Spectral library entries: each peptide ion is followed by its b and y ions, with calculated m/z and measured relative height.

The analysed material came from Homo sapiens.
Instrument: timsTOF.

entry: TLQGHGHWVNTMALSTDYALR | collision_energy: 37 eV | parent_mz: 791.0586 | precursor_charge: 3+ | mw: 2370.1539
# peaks
343.198:39 b3,359.240:24 y3,508.757:70 b9^2,537.278:32 b5,565.778:43 b10^2,
616.302:61 b11^2,637.330:37 y5,681.822:83 b12^2,717.341:55 b13^2,731.358:5 b7,
738.378:77 y6,773.883:48 b14^2,820.909:19 y14^2,825.410:100 y7,917.438:40 b8,
938.494:38 y8,1006.968:35 b18^2,1009.531:27 y9,1014.989:54 y18^2,1079.018:27 y19^2,
1140.572:22 y10,1231.597:13 b11,1241.620:23 y11

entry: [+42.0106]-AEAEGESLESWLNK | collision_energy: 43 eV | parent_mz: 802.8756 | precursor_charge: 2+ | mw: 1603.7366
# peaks
243.098:64 b2,314.135:38 b3,374.240:59 y3,443.177:38 b4,500.199:100 b5,
560.319:60 y4,629.241:49 b6,647.351:60 y5,716.273:100 b7,776.394:33 y6,
829.357:49 b8,889.478:73 y7,976.510:34 y8,1105.552:6 y9,1162.574:27 y10,
1362.654:32 y12

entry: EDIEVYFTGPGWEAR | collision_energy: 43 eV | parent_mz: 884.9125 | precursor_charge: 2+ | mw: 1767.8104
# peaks
358.161:41 b3,375.199:100 y3,487.203:61 b4,586.272:20 b5,618.299:21 y5,
715.352:51 y6,749.335:27 b6,772.374:63 y7,873.421:31 y8,1020.490:30 y9,
1054.473:74 b9,1183.553:35 y10,1411.664:25 y12

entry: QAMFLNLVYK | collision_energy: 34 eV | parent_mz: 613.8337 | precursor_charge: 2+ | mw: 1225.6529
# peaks
310.176:70 y2,331.143:55 b3,409.245:100 y3,522.329:31 y4,591.296:45 b5,
636.372:10 y5,749.456:24 y6,818.423:49 b7,896.524:73 y7,1027.564:54 y8,
1098.602:91 y9

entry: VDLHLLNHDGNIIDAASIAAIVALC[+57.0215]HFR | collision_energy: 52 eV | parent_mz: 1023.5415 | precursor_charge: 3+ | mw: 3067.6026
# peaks
578.330:100 b5,614.807:95 b11^2,619.277:43 y4,671.349:83 b12^2,691.414:23 b6,
727.891:93 b13^2,732.361:62 y5,750.411:24 y14^2,785.405:78 b14^2,803.398:27 y6,
805.457:51 b7,820.923:65 b15^2,899.958:78 b17^2,902.466:49 y7,942.516:91 b8,
956.500:51 b18^2,992.018:78 b19^2,1015.551:32 y8,1086.588:41 y9,1157.625:20 y10,
1270.709:26 y11,1428.778:35 y13

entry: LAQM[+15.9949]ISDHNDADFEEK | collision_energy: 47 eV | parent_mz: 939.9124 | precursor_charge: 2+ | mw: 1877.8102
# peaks
276.155:47 y2,313.187:100 b3,552.266:22 y4,660.339:54 b6,667.293:59 y5,
738.330:70 y6,775.365:45 b7,853.357:63 y7,912.424:39 b8,1104.459:41 y9,
1141.494:66 b10,1419.602:67 y12